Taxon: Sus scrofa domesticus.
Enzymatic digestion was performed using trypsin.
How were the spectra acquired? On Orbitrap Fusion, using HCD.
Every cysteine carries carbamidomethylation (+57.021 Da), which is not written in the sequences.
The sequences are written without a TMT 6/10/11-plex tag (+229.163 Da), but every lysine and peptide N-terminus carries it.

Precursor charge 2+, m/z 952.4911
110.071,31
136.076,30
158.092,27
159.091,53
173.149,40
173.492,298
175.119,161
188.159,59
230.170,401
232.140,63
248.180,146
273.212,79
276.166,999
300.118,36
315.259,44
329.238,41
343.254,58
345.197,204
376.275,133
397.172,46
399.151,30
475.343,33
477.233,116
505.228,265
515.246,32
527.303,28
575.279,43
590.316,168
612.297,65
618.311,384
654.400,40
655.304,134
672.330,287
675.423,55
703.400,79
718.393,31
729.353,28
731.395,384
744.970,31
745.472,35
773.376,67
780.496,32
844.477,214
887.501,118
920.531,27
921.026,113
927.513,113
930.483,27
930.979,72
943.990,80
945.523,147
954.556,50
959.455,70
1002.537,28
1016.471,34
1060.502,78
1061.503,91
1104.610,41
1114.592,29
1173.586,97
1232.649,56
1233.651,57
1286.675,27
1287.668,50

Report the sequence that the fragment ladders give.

The precursor ion at m/z 952.4911 carries charge 2+, so its neutral mass is 1902.968 Da.

y fragments, read from the C-terminus, starting with one water and one proton (19.018):
y1 175.119: +156.101 = R
y2 276.166: +101.047 = T
y ion 575.279: +299.113 = an open gap
y ion 672.330: +97.051 = P
y ion 773.376: +101.046 = T
y ion 959.455: +186.079 = W
y ion 1060.502: +101.047 = T
y ion 1173.586: +113.084 = L/I
y ion 1286.675: +113.089 = L/I
MH+ - last y ion: 617.30 = an open gap

b fragments, read from the N-terminus, starting with one proton (1.007):
b1 345.197: +344.190 = D with the terminal +229.16
b2 505.228: +160.031 = C(+57.02)
b3 618.311: +113.083 = L/I
b4 731.395: +113.084 = L/I
b5 844.477: +113.082 = L/I
b6 945.523: +101.046 = T
b8 1232.649: +287.126 = a gap (could be M + R, or T + W, in either order)

Putting the steps together: DCLLLTWTP<gap 299.113>TR. This is not a full sequence. I and L are not distinguished.

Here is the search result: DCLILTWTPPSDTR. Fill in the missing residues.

299.113 = PSD (calculated 299.112)
The peptide's calculated mass is 1902.971 Da.

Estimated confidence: almost certain, 99%
Ions assigned:
y1-NH3+	158.092
immonium W	159.091
y1+	175.119
tag ion	230.170
y2+	276.166
PSD internal	300.118
b1+	345.197
PPSD internal	397.172
a2+	477.233
b2+	505.228
y5+	575.279
a3+	590.316
b3+	618.311
y6-NH3+	655.304
y6+	672.330
a4+	703.400
b4+	731.395
y7+	773.376
b5+	844.477
b6-H2O+	927.513
b6+	945.523
y8+	959.455
y9+	1060.502
y9+ iso1	1061.503
y10+	1173.586
b8+	1232.649
b8+ iso1	1233.651
y11+	1286.675